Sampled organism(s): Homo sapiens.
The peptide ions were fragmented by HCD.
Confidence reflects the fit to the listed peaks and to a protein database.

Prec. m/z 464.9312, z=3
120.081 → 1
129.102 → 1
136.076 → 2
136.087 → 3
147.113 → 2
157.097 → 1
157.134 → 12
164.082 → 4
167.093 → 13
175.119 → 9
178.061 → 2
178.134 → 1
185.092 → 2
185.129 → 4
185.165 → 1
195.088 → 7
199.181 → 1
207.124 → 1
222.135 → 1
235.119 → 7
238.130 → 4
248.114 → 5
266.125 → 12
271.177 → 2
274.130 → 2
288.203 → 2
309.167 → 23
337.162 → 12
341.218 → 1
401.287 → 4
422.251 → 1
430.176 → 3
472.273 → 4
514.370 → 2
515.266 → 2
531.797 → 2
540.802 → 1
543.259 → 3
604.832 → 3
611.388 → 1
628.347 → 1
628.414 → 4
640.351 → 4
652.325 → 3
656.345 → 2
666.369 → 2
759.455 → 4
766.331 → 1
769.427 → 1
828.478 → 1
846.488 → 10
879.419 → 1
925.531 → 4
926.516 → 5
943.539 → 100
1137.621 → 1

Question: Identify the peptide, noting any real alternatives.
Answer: IAAGHPSMNLLLR
Conf.: secure, 99%

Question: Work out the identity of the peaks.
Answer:
- 157.097: int(PS-28)
- 157.134: a(2)
- 167.093: int(GH-28)
- 175.119: y(1)
- 185.092: int(PS)
- 185.129: b(2)
- 195.088: int(GH)
- 207.124: int(HP-28)
- 235.119: int(HP)
- 266.125: int(AGH)
- 271.177: y(2)-17
- 288.203: y(2)
- 337.162: int(AAGH)
- 341.218: int(NLL)
- 401.287: y(3)
- 430.176: int(PSMN)
- 472.273: y(8)^2
- 514.370: y(4)
- 531.797: y(9)-18^2
- 540.802: y(9)^2
- 543.259: int(PSMNL)
- 604.832: y(11)^2
- 611.388: y(5)-17
- 628.414: y(5)
- 640.351: y(12)^2
- 656.345: int(PSMNLL)
- 759.455: y(6)
- 828.478: y(7)-18
- 846.488: y(7)
- 879.419: b(9)
- 925.531: y(8)-18
- 926.516: y(8)-17
- 943.539: y(8)
- 1137.621: y(10)

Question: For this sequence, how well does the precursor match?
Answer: We calculate m/z 464.9309, so the error is +0.7 ppm.

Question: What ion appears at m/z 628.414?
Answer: Ion: y(5). m/z: 628.414. Corresponds to the last 5 residues (NLLLR), charge 1+.

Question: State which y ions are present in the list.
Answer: y1, y2, y3, y4, y5, y6, y7, y8, y9, y10, y11 and y12.